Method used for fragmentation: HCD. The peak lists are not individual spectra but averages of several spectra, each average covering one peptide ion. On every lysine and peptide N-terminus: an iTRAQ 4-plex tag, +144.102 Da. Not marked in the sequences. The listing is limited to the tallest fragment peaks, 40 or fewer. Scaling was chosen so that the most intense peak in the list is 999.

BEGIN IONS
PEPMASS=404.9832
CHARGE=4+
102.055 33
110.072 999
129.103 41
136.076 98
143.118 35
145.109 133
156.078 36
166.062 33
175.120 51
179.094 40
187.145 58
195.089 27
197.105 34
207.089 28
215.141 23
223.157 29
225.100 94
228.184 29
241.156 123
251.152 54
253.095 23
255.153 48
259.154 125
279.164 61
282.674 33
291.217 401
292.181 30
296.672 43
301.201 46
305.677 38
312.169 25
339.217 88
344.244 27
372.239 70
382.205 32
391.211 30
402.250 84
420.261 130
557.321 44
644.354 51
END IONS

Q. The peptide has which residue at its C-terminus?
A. Lysine (K)

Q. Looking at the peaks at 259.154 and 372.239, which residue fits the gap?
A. Between the peaks lies a gap of 113.085, matching leucine or isoleucine (L/I), for which the residue mass is 113.084.

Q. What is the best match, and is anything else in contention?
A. NLHTLLHSHEK, probability 99%

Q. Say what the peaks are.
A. E immonium at 102.055, H immonium at 110.072, tag ion at 145.109, int TL-CO at 187.145, int HS-CO at 197.105, int HS-H2O at 207.089, int TL at 215.141, int LH-CO at 223.157, int HS at 225.100, int LH at 251.152, b3++ at 255.153, b1 at 259.154, y3++ at 279.164, y1 at 291.217, b4-H2O++ at 296.672, b4++ at 305.677, a2 at 344.244, b2 at 372.239, y5-H2O++ at 382.205, y5++ at 391.211, y2-H2O at 402.250, y2 at 420.261, y3 at 557.321, y4 at 644.354

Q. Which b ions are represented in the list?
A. b1, b2, b3 and b4.

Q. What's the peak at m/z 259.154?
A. At m/z 259.154 the ion is b1, which denotes the first residue (N), charge 1+.

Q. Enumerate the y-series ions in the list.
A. y1, y2, y3, y4 and y5.